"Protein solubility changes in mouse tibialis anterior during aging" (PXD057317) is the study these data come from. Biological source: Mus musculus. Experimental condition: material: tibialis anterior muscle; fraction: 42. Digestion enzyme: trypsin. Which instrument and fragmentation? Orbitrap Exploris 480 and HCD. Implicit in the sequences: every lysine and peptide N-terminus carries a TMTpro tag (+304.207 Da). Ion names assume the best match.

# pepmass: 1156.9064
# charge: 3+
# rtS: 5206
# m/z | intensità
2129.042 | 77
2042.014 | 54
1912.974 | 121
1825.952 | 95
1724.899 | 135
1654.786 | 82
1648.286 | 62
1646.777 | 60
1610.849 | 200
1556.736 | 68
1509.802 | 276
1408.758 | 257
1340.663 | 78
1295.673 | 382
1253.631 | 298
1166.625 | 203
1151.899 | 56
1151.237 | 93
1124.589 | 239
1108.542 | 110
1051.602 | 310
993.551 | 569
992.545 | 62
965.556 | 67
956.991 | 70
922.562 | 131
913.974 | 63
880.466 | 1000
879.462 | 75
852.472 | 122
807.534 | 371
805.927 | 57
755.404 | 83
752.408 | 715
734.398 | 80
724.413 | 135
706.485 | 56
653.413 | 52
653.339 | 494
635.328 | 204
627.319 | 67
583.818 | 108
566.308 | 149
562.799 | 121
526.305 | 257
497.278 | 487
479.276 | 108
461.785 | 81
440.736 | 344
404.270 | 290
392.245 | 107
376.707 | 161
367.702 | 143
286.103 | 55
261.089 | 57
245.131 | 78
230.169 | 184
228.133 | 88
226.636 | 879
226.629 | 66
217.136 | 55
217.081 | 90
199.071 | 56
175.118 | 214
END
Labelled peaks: y1 +R 175.12, y3 +KV 706.49, y4 +T 807.53, y4(2+) 404.27, y5 +D 922.56, y5(2+) 461.79, y6 +E 1051.60, y6(2+) 526.31, y7 +D 1166.63, y7(2+) 583.82, y8 +E 1295.67, y9 +I 1408.76, y10 +T 1509.80, y10(2+) 755.40, y11 +T 1610.85, y11(2+) 805.93, y12 +N 1724.90, y13 +T 1825.95, y14 +S 1912.97, y14(2+) 956.99, y15 +E 2042.01, y16 +S 2129.04, y17(2+) +S 1108.54, b1 +S 392.25, b2 +S 479.28, b3 +S 566.31, b4 +S 653.34, b5 +V 752.41, b6 +Q 880.47, b7 +L 993.55, b8 +M 1124.59, b9 +E 1253.63, b10 +S 1340.66, b12 +SE 1556.74, b4-H2O 635.33, b5-H2O 734.40, a5 724.41, a6 852.47, a7 965.56, parent-NH3(3+) 1151.24, int(ES-H2O) 199.07, int(ES) 217.08, int(LM-CO) 217.14, int(VQ) 228.13, int(LM) 245.13, int(ME) 261.09
Proposed peptides:
1) SSSSVQLMESSESTNTTIEDEDTKVR, 99%
Mass error: -2.8 ppm
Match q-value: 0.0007
From protein: Isoform Alpha KAP of Calcium/calmodulin-dependent protein kinase type II subunit alpha (Camk2a, P11798-2)
Organism: Mus musculus
Residues the ladder does not order: K24-V25